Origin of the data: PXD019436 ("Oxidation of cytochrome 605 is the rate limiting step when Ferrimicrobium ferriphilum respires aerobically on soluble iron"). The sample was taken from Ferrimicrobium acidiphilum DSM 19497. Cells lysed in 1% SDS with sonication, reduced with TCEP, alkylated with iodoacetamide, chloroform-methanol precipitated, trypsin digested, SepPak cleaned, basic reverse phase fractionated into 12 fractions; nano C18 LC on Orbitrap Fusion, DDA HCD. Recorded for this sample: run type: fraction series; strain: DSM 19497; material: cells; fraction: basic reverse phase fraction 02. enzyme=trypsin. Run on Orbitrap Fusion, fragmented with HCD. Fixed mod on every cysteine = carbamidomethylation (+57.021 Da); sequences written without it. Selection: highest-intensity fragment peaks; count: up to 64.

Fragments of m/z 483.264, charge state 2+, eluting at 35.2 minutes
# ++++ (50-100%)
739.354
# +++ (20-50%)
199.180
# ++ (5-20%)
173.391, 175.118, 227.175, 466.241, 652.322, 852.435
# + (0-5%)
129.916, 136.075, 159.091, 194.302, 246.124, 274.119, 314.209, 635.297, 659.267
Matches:
  LLSWYQR	99%
Modified residues: none | Molecular formula: C46H68N12O11 | Theoretical neutral mass: 964.5131 Da | Share of listed intensity explained: 91% | Backbone bonds with an ion: 5 of 6 | Taxon: Ferrimicrobium acidiphilum | Measured neutral mass: 964.513 Da
Annotation: 739.354 = y5, 199.180 = a2, 652.322 = y4, 466.241 = y3, 852.435 = y6, 227.175 = b2, 175.118 = y1, 246.124 = internal-SW-CO, 136.075 = immonium Y, 314.209 = b3, 274.119 = internal-SW, 635.297 = y4-NH3, 159.091 = immonium W